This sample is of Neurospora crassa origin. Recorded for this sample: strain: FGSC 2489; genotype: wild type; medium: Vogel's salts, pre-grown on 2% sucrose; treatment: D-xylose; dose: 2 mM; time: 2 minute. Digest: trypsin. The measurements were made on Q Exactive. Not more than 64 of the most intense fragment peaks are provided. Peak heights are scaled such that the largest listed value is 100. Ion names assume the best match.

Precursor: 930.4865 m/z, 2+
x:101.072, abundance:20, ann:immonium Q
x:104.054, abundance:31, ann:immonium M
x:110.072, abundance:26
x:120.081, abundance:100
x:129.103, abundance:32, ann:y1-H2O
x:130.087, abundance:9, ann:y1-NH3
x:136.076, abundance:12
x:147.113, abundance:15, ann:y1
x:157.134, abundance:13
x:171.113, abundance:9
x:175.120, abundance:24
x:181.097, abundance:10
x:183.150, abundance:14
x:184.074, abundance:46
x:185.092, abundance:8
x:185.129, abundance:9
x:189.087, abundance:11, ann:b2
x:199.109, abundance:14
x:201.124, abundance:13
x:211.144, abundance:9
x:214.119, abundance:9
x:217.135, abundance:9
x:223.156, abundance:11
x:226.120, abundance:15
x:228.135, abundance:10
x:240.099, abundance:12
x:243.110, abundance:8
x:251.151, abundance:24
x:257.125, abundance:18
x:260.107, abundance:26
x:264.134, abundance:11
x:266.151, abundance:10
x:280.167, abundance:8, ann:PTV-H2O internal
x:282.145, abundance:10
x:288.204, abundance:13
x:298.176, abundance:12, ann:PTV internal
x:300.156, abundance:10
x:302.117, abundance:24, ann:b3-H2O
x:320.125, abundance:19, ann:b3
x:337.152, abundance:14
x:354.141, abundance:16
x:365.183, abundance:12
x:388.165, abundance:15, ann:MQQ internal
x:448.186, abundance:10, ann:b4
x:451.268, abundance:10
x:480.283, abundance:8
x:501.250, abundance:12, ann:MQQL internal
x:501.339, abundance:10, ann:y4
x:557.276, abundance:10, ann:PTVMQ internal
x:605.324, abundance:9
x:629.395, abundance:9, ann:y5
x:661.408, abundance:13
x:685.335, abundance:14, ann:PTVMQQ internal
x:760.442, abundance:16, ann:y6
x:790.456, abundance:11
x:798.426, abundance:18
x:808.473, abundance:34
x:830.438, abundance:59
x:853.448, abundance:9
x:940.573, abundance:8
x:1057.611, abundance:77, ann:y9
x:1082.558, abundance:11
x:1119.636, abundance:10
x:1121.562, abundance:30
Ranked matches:
- TSMQQNIPTVMQQLLK, probability 0.99
Molecular formula: C79H138N22O25S2; Calculated mass: 1858.9645 Da; Explained intensity: 31%; Bond coverage: 8 of 15; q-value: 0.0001; Protein match: Nonsense-mediated mRNA decay protein (NCU01939, Q7SDN4); Location: 544-559; Species: Neurospora crassa